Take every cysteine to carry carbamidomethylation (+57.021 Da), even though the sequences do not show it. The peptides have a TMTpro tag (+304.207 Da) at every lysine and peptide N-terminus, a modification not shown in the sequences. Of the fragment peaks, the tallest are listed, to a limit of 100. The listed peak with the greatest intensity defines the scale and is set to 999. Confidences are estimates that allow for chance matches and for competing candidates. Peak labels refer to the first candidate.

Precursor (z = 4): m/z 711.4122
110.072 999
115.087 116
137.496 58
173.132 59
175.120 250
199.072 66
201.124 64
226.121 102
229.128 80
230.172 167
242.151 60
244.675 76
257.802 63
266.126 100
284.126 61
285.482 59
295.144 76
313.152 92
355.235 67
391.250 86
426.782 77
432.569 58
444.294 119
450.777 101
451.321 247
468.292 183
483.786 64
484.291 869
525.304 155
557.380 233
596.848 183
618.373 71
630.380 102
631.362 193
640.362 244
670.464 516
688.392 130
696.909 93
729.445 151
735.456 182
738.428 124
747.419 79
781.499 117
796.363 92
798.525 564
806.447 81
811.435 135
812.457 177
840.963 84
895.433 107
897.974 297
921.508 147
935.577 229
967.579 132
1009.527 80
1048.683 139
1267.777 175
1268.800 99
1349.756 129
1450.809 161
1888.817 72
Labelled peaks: 175.120 (y1+ +R), 444.294 (y4+ +VVA), 557.380 (y5+ +L), 670.464 (y6+ +L), 798.525 (y7+ +Q), 935.577 (y8+ +H), 468.292 (y8++), 1048.683 (y9+ +L), 1349.756 (y12+ +ADD), 1450.809 (y13+ +T), 426.782 (b2++ +KD), 967.579 (b3+ +D), 484.291 (b3++), 596.848 (b5++ +PQ), 640.362 (b6++ +S), 696.909 (b7++ +I), 747.419 (b8++ +T), 897.974 (b11++ +ADD), 229.128 (y2-NH3+), 781.499 (y7-NH3+), 391.250 (y7-NH3++), 631.362 (b6-H2O++), 688.392 (b7-NH3++), 738.428 (b8-H2O++), 201.124 (int(SI)), 226.121 (int(PQ)), 242.151 (int(QL)), 266.126 (int(HQ)), 295.144 (int(PQS-H2O)), 313.152 (int(PQS)), 355.235 (int(QLL)), 110.072 (imm. H)
What it could be:
  KDDPQSITADDLHQLLVVAR [0.90]
Modifications: only the fixed ones; Calculated mass: 2841.5846 Da; Mass error: +12.3 ppm; Matched intensity: 69%; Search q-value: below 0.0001; Protein match: Mini-chromosome maintenance complex-binding protein (Mcmbp, Q8R3C0); Neutral mass: 2841.620 Da; Order taken from the database: K1-D2, P4-Q5, A9-D11, V17-A19

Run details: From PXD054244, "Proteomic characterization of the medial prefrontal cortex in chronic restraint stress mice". Source organism: Mus musculus. The sample: material: medial prefrontal cortex. Protease: trypsin. Mass spectrometer used: Orbitrap Fusion Lumos.